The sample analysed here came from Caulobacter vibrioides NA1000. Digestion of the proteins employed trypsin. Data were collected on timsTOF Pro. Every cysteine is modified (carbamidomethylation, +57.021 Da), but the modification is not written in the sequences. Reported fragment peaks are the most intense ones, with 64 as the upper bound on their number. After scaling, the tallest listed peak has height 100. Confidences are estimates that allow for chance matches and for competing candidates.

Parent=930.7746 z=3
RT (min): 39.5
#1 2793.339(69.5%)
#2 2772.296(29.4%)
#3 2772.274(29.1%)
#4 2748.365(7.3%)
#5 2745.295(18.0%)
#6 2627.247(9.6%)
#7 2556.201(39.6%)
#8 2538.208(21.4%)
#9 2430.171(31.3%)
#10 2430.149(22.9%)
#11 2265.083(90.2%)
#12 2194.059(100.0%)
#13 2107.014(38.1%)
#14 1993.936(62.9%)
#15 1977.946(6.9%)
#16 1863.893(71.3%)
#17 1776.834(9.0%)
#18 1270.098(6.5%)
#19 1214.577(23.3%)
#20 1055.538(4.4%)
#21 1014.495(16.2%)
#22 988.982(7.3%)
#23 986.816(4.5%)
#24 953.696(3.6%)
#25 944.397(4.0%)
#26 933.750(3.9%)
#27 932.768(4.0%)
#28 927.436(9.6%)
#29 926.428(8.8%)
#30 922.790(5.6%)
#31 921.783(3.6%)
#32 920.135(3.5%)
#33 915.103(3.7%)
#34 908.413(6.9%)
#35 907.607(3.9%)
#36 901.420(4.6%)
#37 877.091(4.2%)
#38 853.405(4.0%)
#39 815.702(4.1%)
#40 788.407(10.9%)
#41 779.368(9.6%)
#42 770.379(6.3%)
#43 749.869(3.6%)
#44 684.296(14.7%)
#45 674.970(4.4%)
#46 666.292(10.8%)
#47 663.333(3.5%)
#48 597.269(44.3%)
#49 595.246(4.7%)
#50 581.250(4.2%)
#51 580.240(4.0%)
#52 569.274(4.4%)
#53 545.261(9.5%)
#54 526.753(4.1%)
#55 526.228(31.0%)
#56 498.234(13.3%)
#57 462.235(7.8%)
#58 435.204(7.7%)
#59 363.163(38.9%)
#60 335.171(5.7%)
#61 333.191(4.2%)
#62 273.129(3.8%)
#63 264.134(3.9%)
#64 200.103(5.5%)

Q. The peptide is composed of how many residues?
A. Length: 23 residues.

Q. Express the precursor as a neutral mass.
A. Neutral mass: 2789.302 Da; formula: (m/z − 1.00728) × 3.

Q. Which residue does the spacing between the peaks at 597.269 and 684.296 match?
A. A gap of 87.027 fits serine (S), residue mass 87.032.

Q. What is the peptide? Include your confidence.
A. YAQYASIEPWLHTDTPEPQTEWK 99%

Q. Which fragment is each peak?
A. 200.103 -> int(AQ); 333.191 -> y2; 335.171 -> a3; 363.163 -> b3; 462.235 -> y3; 498.234 -> a4; 526.228 -> b4; 569.274 -> a5; 580.240 -> b5-NH3; 597.269 -> b5; 666.292 -> b6-H2O; 684.296 -> b6; 770.379 -> y6-H2O; 779.368 -> b7-H2O; 788.407 -> y6; 908.413 -> b8-H2O; 926.428 -> b8; 927.436 -> b8 13C; 1014.495 -> y8; 1214.577 -> y20++; 1270.098 -> y21-NH3++; 1776.834 -> b15; 1993.936 -> y16; 2107.014 -> y17; 2194.059 -> y18; 2265.083 -> y19; 2538.208 -> y21-H2O; 2556.201 -> y21; 2627.247 -> y22

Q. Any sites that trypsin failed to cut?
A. It has none.

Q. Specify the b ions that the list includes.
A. b3, b4, b5, b6, b8 and b15.

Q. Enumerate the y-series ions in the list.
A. y2, y3, y6, y8, y16, y17, y18, y19, y20, y21 and y22.

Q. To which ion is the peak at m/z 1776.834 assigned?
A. m/z 1776.834 is identified as b15, representing the first 15 residues (YAQYASIEPWLHTDT), charge 1+.